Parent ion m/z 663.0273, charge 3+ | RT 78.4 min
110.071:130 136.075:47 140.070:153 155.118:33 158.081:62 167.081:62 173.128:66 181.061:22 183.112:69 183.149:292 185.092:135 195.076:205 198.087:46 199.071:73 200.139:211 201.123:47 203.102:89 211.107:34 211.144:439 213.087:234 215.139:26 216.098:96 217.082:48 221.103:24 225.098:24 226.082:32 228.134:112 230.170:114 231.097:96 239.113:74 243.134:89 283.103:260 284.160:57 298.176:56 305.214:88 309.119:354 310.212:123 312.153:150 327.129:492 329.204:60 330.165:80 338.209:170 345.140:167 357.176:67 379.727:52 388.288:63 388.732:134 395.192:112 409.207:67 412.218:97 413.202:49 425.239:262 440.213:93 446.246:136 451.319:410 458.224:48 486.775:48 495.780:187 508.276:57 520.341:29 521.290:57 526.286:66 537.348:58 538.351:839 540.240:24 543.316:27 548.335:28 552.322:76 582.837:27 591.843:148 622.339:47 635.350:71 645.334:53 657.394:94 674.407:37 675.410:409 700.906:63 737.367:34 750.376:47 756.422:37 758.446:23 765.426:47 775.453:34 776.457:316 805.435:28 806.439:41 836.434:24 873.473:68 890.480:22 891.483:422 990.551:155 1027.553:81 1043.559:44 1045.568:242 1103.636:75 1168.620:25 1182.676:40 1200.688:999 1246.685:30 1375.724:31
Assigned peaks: immonium H = 110.071, internal-SL-CO = 173.128, internal-SL-H2O = 183.112, internal-LP-CO = 183.149, internal-TN-H2O = 198.087, internal-ES-H2O = 199.071, internal-NL-CO = 200.139, internal-SL = 201.123, a2 = 203.102, internal-LP = 211.144, b2-H2O = 213.087, internal-LE-CO = 215.139, internal-TN = 216.098, internal-ES = 217.082, internal-TH-H2O = 221.103, internal-HS = 225.098, internal-NL = 228.134, b2 = 231.097, internal-TH = 239.113, internal-LE = 243.134, internal-SLP = 298.176, cleaved tag = 305.214, internal-PLV = 310.212, internal-LES-H2O = 312.153, b3-H2O = 327.129, y3-H2O++ = 329.204, internal-LES = 330.165, y3++ = 338.209, b3 = 345.140, internal-NLE = 357.176, y4-H2O++ = 379.727, y4++ = 388.732, internal-PLVD = 425.239, b4-H2O = 440.213, y5++ = 446.246, y1 = 451.319, b4 = 458.224, y6-H2O++ = 486.775, y6++ = 495.780, y2-H2O = 520.341, internal-PLVDT = 526.286, y2 = 538.351, y7-H2O++ = 543.316, y7++ = 552.322, y8-H2O++ = 591.843, y9++ = 657.394, y3 = 675.410, y10++ = 700.906, y11-H2O++ = 756.422, y4-H2O = 758.446, y11++ = 765.426, y4 = 776.457, y5-H2O = 873.473, y5 = 891.483, y6 = 990.551, y7 = 1103.636, y8-H2O = 1182.676, y8 = 1200.688
ID: ETNLESLPLVDTHSK[TMTpro]
Confidence in the match: 99%
Chemical formula: C80[13C]7H144N20[15N]2O30
Error: +0.3 ppm
Share of listed intensity explained: 74%
Bond coverage: 13 of 14
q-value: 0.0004
Neutral mass: 1986.060 Da
Stretches of unproven order: E1-T2

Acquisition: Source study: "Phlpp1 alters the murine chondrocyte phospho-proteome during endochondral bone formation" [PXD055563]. The biological material was derived from Mus musculus. Experimental condition: material: chondrocytes; extract: total protein (unenriched); fraction: 05. Proteins were subjected to digestion with trypsin. Mass spectrometer used: Orbitrap Fusion Lumos.